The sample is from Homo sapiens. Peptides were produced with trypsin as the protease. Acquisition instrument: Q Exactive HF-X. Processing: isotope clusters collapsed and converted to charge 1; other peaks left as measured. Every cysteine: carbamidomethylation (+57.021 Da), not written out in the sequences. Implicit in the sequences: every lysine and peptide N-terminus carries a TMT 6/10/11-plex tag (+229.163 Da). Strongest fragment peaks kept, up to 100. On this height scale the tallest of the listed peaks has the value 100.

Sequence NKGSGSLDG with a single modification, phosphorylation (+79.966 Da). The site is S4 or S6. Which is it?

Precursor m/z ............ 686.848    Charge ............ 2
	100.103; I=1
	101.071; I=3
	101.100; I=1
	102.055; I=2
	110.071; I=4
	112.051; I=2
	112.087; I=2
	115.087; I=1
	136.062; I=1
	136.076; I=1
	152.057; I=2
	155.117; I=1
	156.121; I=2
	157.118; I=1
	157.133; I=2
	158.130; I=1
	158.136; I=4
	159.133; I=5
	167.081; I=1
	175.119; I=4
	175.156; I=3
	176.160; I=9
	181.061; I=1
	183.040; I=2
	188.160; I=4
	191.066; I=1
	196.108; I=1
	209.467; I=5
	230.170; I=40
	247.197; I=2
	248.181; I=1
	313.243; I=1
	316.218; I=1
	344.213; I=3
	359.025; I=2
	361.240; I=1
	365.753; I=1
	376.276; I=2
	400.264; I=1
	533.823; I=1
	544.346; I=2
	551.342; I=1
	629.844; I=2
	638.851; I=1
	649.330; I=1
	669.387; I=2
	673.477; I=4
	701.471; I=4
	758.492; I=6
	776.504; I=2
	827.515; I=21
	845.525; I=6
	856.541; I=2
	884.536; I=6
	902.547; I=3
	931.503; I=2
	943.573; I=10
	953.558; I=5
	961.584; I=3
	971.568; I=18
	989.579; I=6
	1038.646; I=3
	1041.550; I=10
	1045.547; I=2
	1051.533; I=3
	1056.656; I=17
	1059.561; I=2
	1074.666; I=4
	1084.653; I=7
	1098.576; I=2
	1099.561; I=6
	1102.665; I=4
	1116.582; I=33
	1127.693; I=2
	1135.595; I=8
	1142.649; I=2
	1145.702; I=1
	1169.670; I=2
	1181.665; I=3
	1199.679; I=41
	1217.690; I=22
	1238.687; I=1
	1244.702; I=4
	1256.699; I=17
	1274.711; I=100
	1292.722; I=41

There is a fit between b4 at 845.525 and b5 at 902.547 and S6, and none between b4 at 845.525 and b5 at 902.547 and S4. The modification is on S6: NKGSGS[Phospho]LDG.

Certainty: secure, 98%
Explained peaks:
191.07,y2
230.17,tag ion
316.22,a1
344.21,b1
649.33,b8^2
673.48,a2
701.47,b2
758.49,b3
827.52,b4-H2O
845.53,b4
884.54,b5-H2O
902.55,b5
931.50,y8-H3PO4
971.57,b6-H3PO4
1051.53,b6-H2O
1084.65,b7-H3PO4
1199.68,b8-H3PO4